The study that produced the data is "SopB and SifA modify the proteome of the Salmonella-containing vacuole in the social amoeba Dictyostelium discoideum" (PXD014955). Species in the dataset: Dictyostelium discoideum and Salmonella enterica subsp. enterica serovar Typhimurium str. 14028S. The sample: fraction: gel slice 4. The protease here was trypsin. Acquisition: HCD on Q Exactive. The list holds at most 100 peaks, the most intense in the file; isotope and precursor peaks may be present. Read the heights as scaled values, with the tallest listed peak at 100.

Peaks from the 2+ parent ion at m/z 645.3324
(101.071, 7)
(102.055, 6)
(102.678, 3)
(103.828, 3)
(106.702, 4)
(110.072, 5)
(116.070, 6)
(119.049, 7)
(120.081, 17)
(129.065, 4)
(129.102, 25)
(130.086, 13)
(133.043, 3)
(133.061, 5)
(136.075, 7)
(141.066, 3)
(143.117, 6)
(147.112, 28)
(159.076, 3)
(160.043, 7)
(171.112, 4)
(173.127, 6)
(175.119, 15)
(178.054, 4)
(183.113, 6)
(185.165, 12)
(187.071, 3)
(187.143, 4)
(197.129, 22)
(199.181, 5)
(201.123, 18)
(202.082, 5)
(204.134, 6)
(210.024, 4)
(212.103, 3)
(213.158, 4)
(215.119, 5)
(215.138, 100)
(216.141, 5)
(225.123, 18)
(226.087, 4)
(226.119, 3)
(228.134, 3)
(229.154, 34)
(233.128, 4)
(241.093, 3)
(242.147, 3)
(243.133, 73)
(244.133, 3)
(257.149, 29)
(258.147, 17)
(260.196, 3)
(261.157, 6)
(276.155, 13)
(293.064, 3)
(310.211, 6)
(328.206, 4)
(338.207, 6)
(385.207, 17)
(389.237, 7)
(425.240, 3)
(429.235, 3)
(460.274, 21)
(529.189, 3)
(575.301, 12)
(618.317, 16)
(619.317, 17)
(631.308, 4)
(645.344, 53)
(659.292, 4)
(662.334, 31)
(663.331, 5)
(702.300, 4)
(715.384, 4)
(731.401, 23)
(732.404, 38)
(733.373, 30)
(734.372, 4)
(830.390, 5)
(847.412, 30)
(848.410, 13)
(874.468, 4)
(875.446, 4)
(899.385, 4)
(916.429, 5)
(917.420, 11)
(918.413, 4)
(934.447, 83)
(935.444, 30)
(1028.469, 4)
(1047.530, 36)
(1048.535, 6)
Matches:
  ELISNASDAIEK | 99%
Share of listed intensity explained: 58%; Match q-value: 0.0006; Protein: TNF receptor-associated protein 1 homolog, mitochondrial (trap1, Q86L04); Position in protein: 128-139; Taxon: Dictyostelium discoideum; Measured neutral mass: 1288.650 Da
Explained peaks: [(147.112, "y1"), (276.155, "y2"), (389.237, "y3"), (460.274, "y4"), (575.301, "y5"), (662.334, "y6"), (733.373, "y7"), (847.412, "y8"), (934.447, "y9"), (1047.530, "y10"), (243.133, "b2"), (830.390, "b8"), (129.102, "y1-H2O"), (130.086, "y1-NH3"), (258.147, "y2-H2O"), (916.429, "y9-H2O"), (917.420, "y9-NH3"), (225.123, "b2-H2O"), (338.207, "b3-H2O"), (425.240, "b4-H2O"), (102.055, "a1"), (215.138, "a2"), (141.066, "AS-H2O internal"), (159.076, "AS internal"), (173.127, "IS-CO internal"), (183.113, "IS-H2O internal"), (187.071, "DA internal"), (201.123, "IS internal"), (202.082, "SN internal"), (216.141, "a2 M+1"), (734.372, "y7 M+1"), (848.410, "y8 M+1"), (935.444, "y9 M+1"), (1048.535, "y10 M+1")]